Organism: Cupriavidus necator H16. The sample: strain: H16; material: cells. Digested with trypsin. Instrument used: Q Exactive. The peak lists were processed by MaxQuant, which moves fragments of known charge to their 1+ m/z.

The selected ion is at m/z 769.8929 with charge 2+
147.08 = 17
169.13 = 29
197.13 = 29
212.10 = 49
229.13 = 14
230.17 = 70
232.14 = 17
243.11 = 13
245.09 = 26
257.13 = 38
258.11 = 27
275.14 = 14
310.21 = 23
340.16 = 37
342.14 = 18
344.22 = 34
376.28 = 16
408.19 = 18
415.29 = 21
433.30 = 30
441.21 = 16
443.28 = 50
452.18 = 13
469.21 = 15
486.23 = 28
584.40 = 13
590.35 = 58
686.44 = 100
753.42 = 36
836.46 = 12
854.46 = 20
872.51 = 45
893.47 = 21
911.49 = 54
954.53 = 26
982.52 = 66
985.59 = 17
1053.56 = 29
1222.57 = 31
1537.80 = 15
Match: [+229.1629]-NVFYTGAAPNQQ - firm, 99%
Chemical formula: C66[13C]4H104N17[15N]O21
Monoisotopic mass: 1537.7728 Da
Bonds covered: 10 of 11
Measured neutral mass: 1537.771 Da
Cleavage: one end was not made by the enzyme
Stretches of unproven order: P9-N10
Assignments: [(147.08, "y1"), (212.10, "internal PN"), (230.17, "cleaved tag"), (243.11, "internal NQ"), (257.13, "y2-H2O"), (258.11, "y2-NH3"), (275.14, "y2"), (340.16, "internal PNQ"), (344.22, "b1"), (415.29, "a2"), (443.28, "b2"), (469.21, "y4-NH3"), (486.23, "y4"), (590.35, "b3"), (753.42, "b4"), (836.46, "b5-H2O"), (854.46, "b5"), (893.47, "b6-H2O"), (911.49, "b6"), (954.53, "a7"), (982.52, "b7"), (1053.56, "b8")]